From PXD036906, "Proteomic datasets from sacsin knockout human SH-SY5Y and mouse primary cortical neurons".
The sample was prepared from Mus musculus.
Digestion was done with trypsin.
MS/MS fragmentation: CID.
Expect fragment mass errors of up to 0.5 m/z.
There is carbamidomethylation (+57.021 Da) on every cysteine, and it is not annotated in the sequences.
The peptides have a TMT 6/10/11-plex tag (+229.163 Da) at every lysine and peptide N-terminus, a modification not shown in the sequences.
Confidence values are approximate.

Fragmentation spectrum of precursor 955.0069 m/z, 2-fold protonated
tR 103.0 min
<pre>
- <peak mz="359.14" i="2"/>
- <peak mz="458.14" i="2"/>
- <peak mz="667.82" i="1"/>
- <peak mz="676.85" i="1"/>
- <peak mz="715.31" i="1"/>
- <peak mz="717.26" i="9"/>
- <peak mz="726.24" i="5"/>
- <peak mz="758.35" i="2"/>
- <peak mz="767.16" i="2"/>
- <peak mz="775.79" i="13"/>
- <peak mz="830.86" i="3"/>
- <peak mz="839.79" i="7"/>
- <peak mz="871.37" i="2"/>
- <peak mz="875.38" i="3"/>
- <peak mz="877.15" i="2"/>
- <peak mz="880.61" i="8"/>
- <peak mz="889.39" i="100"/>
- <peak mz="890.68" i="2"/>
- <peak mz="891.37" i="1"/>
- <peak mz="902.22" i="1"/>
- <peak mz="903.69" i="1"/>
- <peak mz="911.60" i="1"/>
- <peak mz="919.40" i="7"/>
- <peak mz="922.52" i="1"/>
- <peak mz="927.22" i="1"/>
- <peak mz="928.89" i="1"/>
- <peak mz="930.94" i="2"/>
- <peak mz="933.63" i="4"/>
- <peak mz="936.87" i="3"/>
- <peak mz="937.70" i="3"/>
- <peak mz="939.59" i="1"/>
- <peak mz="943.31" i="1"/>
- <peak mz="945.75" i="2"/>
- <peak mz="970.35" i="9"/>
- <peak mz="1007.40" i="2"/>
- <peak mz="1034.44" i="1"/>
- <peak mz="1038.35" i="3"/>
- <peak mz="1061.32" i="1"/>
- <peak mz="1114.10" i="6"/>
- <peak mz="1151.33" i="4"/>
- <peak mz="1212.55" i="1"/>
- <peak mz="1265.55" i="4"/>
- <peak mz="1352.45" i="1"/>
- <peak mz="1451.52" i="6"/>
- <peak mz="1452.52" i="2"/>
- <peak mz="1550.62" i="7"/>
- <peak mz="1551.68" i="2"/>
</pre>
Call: NLGNSCYLNSVVQVL (fairly confident)
Elemental formula: C80[13C]4H138N21[15N]O26S
Calculated monoisotopic mass: 1907.9978 Da
Precursor error: +0.8 ppm
Share of listed intensity explained: 13%
Cleavages seen: 6 of 14
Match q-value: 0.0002
Protein match: Ubiquitin carboxyl-terminal hydrolase 5 (Usp5, P56399)
Residues: 330-344
Explained peaks: 359.14 = y_3 | 758.35 = y_7 | 875.38 = b_6 | 1038.35 = b_7 | 1151.33 = b_8 | 1265.55 = b_9 | 1451.52 = b_11 | 1550.62 = b_12 | 1551.68 = b_12 M+1